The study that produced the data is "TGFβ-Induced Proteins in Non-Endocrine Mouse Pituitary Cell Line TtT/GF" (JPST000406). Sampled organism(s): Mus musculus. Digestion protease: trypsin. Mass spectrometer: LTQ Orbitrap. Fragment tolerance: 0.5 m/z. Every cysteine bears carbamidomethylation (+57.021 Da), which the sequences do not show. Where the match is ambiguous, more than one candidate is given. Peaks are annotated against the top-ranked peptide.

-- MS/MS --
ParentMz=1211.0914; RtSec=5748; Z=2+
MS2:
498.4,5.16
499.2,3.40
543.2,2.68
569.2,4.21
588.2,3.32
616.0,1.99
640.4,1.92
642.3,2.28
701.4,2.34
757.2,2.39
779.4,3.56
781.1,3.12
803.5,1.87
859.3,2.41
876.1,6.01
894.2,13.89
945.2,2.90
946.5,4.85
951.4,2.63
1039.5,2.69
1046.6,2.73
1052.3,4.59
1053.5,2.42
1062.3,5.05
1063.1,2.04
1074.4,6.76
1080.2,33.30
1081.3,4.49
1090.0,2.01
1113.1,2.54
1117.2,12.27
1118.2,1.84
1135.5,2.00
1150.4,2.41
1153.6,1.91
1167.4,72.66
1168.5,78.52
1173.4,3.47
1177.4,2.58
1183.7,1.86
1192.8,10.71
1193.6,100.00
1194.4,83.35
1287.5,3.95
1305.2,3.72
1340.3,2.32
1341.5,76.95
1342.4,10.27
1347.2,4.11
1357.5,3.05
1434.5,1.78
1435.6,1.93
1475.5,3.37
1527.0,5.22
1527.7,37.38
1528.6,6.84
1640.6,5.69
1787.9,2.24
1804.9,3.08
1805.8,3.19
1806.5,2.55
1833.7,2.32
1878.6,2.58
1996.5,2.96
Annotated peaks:
y12 1341.5
y13 1527.7
b8 1080.2
b7 894.2
y12 isotope 1342.4
y13 isotope 1528.6
y9 1074.4
b7-H2O 876.1
y14 1640.6
b8-H2O 1062.3
a8 1052.3
b8 isotope 1081.3
y10 1173.4
b12 1475.5
y4 588.2
b6 781.1
b9 1177.4
y7 859.3
y5 701.4
b16 1833.7
y15 1787.9
b8-H2O isotope 1063.1
b5-H2O 616.0
Proposed peptide: EFVEEFIWPAVQSSALYEDR(+6.02) (prob. 0.99)
Modified residues: a heavy SILAC label on R20
Theoretical neutral mass: 2420.1632 Da
Error: +2.1 ppm
Intensity explained: 34%
Cleavages seen: 11 of 19
Taxon: Mus musculus
Neutral mass: 2420.168 Da
Residues whose order the peaks leave open: E1-E5, S14-A15, Y17-R20